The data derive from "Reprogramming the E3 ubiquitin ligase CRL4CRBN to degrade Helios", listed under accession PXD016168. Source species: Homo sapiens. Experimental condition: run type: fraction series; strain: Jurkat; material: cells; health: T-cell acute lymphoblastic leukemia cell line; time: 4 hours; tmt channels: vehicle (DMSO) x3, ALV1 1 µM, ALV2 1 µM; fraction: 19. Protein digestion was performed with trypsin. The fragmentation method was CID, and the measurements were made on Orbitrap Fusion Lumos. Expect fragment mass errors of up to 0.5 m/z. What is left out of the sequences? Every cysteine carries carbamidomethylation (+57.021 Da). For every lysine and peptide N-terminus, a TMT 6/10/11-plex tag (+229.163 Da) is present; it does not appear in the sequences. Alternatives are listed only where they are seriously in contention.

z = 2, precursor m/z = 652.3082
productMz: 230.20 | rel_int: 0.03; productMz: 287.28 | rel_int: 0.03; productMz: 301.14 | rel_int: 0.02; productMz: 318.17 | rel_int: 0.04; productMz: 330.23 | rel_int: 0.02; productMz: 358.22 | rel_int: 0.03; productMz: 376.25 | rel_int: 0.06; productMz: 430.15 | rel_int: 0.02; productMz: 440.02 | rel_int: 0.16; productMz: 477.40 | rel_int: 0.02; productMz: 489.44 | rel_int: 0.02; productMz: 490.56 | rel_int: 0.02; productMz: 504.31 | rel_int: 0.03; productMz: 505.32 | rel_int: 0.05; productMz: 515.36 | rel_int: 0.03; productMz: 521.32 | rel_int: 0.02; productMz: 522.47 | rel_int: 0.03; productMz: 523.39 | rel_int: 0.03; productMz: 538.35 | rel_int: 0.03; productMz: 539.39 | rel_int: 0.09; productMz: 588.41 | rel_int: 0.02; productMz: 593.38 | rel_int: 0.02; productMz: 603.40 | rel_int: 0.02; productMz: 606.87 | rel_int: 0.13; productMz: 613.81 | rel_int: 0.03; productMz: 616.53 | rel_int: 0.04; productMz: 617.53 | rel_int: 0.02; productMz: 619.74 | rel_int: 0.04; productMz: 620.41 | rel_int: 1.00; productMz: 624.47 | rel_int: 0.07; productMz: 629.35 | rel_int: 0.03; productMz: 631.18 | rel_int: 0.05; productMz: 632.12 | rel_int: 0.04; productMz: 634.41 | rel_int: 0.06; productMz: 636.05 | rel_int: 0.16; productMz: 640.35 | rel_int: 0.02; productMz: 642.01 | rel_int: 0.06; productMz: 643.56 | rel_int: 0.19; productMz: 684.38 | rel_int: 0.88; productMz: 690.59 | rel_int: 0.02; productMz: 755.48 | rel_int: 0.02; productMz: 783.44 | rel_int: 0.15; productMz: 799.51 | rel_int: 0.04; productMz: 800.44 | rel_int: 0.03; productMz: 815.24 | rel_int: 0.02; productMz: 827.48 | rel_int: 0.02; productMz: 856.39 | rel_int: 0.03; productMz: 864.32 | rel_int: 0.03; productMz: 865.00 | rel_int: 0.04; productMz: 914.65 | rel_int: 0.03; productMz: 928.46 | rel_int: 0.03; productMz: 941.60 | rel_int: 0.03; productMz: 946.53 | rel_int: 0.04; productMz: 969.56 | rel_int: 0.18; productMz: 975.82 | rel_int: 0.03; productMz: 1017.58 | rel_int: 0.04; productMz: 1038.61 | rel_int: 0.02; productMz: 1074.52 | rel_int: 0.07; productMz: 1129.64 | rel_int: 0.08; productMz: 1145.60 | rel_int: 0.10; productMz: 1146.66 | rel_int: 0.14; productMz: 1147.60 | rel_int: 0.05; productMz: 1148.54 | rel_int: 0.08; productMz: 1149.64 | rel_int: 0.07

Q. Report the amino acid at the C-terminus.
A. That is arginine (R).

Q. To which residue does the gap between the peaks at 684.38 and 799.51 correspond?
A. The interval measures 115.13 and matches aspartate (D), residue mass 115.03.

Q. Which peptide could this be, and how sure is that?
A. GAFDYWCR [confident, 99%]

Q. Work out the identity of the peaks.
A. 620.41 is b4, 684.38 is y4, 643.56 is precursor-H2O²⁺, 969.56 is b6, 783.44 is b5, 1129.64 is b7, 505.32 is b3, 946.53 is y6, 318.17 is y2-NH3, 799.51 is y5, 1017.58 is y7, 358.22 is b2, 928.46 is y6-H2O, 504.31 is y3-NH3, 941.60 is a6, 287.28 is b1, 477.40 is a3, 521.32 is y3, 330.23 is a2, 755.48 is a5